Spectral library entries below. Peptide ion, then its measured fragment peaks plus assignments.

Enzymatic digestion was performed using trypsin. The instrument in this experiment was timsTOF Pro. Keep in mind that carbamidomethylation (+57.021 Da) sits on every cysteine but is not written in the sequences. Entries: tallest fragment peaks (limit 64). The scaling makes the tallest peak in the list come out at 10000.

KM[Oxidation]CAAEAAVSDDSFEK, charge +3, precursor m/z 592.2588
[315.169,720]
[322.163,706]
[333.585,742]
[336.157,656]
[355.140,684]
[401.146,872]
[414.181,980] <y7++>
[423.165,706]
[423.224,1959] <y3>
[436.166,2247] <b3>
[454.708,720] <y8-H2O++>
[457.734,720]
[468.245,958]
[484.761,786]
[506.195,1866]
[507.245,966]
[510.254,2435] <y4>
[512.763,742]
[524.208,1052]
[534.188,1664]
[536.294,1153]
[552.191,1326]
[558.229,937]
[584.751,1283]
[586.222,1016]
[589.261,1283]
[604.239,1621]
[625.301,1368]
[626.289,1398]
[645.302,1074]
[647.265,894]
[669.307,1304]
[670.282,1578]
[679.293,836] <a6>
[682.241,1859]
[689.304,750]
[696.303,735]
[701.251,2983]
[707.284,8027] <b6>
[707.848,828]
[714.329,2024] <b7-CH4SO>
[719.259,1420]
[740.312,2341] <y6>
[750.325,800] <b14++>
[757.358,858]
[760.293,1981]
[770.271,843]
[778.318,6758] <b7>
[785.380,930]
[794.319,778]
[809.326,1952] <y7-H2O>
[827.342,10000] <y7>
[839.299,1246]
[847.316,1866]
[849.362,4956] <b8>
[857.306,1564]
[875.313,2341]
[887.356,908]
[893.350,699]
[896.515,714]
[926.408,3472] <y8>
[997.454,2306] <y9>
[1015.401,792]
[1155.483,5122]
How sure: confident